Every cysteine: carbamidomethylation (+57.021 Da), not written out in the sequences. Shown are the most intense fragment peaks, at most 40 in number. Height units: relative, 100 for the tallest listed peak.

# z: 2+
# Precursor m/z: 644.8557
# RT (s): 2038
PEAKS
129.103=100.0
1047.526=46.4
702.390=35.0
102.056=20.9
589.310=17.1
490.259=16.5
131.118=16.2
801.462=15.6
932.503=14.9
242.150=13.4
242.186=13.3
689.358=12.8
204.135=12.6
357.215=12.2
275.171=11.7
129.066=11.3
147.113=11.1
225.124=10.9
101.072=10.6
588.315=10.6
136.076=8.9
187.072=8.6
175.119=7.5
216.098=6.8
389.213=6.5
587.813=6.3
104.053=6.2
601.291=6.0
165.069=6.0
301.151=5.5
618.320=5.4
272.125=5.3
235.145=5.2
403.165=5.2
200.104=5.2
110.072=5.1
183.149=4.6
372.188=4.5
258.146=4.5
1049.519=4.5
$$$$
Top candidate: LKDMVLVNNSR
Reliability: 99%
PTMs: none
Elemental formula: C54H97N17O17S
Monoisotopic mass: 1287.6969 Da
Precursor error: -0.0 ppm
Matched intensity: 34%
From protein: EVE domain-containing protein (Pden_2001, A1B3J9)
Taxon: Paracoccus denitrificans
Observed mass: 1287.697 Da
Annotated peaks:
104.05 Imm-M
175.12 y1
242.19 b2
357.22 b3
588.32 y10++
589.31 y5
702.39 y6
801.46 y7
932.50 y8
1047.53 y9

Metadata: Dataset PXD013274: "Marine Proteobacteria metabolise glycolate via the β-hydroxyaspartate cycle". The biological source of the sample is Paracoccus denitrificans PD1222. Protein digestion was performed with trypsin. Instrument for these spectra: Q Exactive.